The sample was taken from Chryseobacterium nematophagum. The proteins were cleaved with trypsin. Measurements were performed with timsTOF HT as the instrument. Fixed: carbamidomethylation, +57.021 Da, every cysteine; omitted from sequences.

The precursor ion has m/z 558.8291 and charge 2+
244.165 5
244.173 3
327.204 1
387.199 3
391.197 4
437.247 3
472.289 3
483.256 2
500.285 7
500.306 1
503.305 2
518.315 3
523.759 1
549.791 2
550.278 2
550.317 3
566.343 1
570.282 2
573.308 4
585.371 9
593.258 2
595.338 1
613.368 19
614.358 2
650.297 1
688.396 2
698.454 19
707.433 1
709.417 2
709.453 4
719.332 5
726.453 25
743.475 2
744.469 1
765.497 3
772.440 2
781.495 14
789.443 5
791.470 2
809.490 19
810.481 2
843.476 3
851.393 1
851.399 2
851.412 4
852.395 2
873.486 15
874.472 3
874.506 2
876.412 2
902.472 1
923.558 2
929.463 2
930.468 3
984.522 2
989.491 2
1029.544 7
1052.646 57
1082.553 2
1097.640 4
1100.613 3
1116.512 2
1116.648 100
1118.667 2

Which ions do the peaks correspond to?
y2 244.165
y3-CH4SO 327.204
b3 387.199
y3 391.197
b7 2+ 437.247
a4 472.289
b4-NH3 483.256
b4 500.285
prec-NH3 2+ 550.317
a5 585.371
b5 613.368
a6 698.454
b6-NH3 709.417
b6 726.453
b7-CH4SO 809.490
b7 873.486
prec 1116.648

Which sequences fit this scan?
RTEIIIM[Oxidation]PK [secure]

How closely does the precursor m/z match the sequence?
Computed m/z 558.8259, giving +5.7 ppm error.